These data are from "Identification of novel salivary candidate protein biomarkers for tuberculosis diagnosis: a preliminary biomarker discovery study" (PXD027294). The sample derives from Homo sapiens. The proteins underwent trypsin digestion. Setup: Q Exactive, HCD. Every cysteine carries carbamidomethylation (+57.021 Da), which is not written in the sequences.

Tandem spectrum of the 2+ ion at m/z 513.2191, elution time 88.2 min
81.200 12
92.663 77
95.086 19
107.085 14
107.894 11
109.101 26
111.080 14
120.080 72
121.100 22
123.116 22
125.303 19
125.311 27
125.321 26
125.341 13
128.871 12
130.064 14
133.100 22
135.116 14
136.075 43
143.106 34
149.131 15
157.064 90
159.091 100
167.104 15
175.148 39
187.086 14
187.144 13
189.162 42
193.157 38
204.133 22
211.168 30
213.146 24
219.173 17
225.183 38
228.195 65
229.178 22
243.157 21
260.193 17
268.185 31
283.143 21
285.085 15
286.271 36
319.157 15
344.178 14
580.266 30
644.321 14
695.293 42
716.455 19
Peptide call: SGWDFNDGK
Chance of being right: 55%
Precursor neutral mass: 1024.424 Da
Assignments:
m/z 159.091: imm. W
m/z 120.080: imm. F
m/z 695.293: y6
m/z 580.266: y5
m/z 204.133: y2
m/z 319.157: y3